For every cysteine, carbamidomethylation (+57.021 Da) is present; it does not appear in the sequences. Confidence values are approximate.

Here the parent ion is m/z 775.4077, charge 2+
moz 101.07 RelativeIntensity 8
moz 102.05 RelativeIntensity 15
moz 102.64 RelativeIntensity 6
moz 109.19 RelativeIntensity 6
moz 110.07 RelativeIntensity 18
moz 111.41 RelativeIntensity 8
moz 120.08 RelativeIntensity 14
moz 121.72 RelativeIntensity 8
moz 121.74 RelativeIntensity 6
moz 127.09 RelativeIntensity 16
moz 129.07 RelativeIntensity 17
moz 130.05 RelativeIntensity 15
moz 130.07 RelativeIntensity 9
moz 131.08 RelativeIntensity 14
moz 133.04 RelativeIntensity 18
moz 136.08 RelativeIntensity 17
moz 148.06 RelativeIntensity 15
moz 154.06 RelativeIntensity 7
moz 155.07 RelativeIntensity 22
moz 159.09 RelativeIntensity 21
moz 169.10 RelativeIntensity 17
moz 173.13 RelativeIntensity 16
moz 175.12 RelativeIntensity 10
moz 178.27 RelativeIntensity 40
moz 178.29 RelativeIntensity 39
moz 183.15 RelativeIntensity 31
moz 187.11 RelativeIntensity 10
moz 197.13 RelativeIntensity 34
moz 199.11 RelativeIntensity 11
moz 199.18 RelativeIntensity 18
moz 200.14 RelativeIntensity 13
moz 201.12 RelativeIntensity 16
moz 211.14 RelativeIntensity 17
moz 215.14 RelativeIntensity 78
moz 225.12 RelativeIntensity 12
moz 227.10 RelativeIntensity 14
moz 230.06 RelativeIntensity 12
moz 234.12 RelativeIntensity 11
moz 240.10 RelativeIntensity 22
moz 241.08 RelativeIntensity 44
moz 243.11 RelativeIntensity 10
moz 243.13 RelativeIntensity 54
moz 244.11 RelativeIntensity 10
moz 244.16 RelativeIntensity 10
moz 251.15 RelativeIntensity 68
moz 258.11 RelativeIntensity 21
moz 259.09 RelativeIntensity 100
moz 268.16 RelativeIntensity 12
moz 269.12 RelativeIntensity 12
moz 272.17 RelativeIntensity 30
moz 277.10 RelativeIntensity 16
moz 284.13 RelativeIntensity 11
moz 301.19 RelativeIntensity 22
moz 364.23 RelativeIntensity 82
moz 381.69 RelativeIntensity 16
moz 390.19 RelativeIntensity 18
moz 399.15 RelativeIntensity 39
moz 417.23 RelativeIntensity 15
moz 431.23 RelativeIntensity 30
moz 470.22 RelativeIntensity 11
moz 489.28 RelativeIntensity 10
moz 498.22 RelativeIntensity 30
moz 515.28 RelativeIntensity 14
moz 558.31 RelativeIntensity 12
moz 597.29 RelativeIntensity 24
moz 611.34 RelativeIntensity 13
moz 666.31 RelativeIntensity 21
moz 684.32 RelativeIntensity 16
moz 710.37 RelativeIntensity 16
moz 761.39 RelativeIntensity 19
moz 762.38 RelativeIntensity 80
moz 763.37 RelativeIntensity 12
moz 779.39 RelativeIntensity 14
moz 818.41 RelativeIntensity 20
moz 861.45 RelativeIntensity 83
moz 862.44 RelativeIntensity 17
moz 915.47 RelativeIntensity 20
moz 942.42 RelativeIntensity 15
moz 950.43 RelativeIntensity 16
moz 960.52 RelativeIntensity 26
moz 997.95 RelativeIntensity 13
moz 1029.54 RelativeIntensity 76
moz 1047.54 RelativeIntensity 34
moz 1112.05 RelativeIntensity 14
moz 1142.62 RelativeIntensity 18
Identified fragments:
- y2-H2O, 259.09
- b8, 861.45
- b3, 364.23
- b7, 762.38
- b10-H2O, 1029.54
- b2, 251.15
- internal PADD, 399.15
- b10, 1047.54
- b8++, 431.23
- internal PADDV, 498.22
- b9, 960.52
- internal PADDVV, 597.29
- y3, 390.19
- b11-H2O, 1142.62
- imm H, 110.07
- y2, 277.10
- b7++, 381.69
- y1, 148.06
- imm E, 102.05
- y1-H2O, 130.05
- b10-H2O++, 515.28
- internal PAD, 284.13
Sequence: LHLPADDVVSIIEE (confidence 0.99)
Modified residues: none; Formula: C69H112N16O24; Mass error: -1.7 ppm; Backbone bonds with an ion: 9 of 13; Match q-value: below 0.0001; From protein: Neurosecretory protein VGF (VGF, O15240); Neutral mass: 1548.801 Da; Specificity: one end was not made by the enzyme; Residues whose order the peaks leave open: L1-H2, P4-D7

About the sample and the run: The sample was taken from Homo sapiens. Protease used: trypsin. Spectra were acquired by HCD fragmentation; the instrument was Thermo Orbitrap Fusion Lumos Tribrid.